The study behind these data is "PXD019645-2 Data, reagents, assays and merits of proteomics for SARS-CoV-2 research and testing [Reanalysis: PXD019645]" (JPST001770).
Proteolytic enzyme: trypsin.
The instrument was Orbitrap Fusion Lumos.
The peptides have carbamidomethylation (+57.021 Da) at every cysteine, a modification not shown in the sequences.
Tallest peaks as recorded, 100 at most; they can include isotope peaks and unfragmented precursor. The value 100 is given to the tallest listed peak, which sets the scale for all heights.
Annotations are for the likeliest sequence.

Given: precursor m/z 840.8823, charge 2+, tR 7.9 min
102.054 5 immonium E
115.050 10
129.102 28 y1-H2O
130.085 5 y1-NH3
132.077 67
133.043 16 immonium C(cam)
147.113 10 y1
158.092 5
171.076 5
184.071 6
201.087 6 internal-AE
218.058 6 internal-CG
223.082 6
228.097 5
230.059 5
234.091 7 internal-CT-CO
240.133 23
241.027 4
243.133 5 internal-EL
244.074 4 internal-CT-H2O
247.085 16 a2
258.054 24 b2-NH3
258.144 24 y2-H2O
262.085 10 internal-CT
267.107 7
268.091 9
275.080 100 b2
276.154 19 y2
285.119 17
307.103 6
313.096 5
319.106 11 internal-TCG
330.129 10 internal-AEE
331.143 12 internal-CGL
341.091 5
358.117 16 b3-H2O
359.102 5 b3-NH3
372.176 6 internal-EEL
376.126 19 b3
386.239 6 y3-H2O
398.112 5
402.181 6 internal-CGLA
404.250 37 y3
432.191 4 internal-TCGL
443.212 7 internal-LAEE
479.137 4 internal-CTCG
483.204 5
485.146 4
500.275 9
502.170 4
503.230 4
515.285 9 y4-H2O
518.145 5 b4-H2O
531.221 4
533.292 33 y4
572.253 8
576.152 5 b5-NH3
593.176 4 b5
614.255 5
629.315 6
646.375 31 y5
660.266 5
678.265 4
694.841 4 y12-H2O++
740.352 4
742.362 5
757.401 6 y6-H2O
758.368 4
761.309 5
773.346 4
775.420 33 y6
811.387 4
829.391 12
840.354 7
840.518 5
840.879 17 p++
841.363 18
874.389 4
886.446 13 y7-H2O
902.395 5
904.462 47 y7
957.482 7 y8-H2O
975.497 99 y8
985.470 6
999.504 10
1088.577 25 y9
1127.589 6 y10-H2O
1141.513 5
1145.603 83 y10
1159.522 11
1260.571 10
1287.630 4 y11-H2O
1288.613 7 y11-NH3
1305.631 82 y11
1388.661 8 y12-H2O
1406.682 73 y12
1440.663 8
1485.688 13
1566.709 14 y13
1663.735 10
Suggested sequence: NCTCGLAEELEKEK, probability 0.99
Modifications: only the fixed ones; Calculated mass: 1679.7495 Da; Intensity explained: 72%; Cleavages seen: 13 of 13; Observed mass: 1679.750 Da